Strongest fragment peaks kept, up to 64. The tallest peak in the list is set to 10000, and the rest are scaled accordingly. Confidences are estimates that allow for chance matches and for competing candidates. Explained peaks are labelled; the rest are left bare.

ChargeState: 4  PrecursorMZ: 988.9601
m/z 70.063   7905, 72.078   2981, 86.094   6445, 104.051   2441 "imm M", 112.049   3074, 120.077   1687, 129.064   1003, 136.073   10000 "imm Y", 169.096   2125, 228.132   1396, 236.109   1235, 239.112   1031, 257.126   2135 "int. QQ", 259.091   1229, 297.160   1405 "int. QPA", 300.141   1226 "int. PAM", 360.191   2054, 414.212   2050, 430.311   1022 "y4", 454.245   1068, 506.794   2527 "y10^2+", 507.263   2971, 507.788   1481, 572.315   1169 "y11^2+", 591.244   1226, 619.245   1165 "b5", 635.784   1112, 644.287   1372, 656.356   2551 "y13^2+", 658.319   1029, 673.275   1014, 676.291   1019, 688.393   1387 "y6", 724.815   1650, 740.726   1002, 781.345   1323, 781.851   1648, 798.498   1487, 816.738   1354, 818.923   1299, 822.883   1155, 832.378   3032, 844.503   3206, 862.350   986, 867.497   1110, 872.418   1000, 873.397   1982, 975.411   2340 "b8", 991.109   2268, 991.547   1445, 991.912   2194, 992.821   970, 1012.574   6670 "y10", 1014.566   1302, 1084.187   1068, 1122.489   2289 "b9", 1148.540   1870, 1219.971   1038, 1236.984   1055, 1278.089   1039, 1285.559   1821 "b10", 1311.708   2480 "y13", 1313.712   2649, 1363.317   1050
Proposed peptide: MTEEQQDIFYYITVMNESYQQPAMPAGVEEGIIK
Posterior probability: 0.60
Precursor neutral mass: 3951.811 Da

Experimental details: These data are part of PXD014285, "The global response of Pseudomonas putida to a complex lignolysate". The sample was taken from Pseudomonas putida KT2440. Experimental condition: strain: KT2440; material: cell pellet; time: 10 hours. Peptides were produced with trypsin as the protease. Run on 6550 iFunnel Q-TOF LC/MS.